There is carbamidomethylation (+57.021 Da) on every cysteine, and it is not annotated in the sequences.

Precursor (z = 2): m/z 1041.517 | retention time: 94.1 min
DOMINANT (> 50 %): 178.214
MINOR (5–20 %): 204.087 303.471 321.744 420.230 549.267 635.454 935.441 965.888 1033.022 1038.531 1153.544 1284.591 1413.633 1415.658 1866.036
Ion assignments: 420.230 y3, 549.267 y4, 935.441 y15(2+), 1033.022 parent-17(2+), 1038.531 y8, 1153.544 y9, 1284.591 y10, 1413.633 y11
Assignment: VLKDNVEMDTFQIECLK
Confidence in the match: very likely
Elemental formula: C90H148N22O30S2
Monoisotopic mass: 2081.0173 Da
Bonds covered: 7 of 16
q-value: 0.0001
Precursor neutral mass: 2081.019 Da

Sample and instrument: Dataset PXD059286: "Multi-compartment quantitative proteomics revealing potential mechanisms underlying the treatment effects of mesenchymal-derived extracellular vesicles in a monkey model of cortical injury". The sample was taken from Macaca mulatta. Recorded for this sample: material: depleted plasma; health: cortical injury of primary motor cortex; time: 14 days after injury (before second infusion). Enzymatic digestion was performed using trypsin. The spectra come from Orbitrap Fusion Lumos, and fragmentation was by HCD.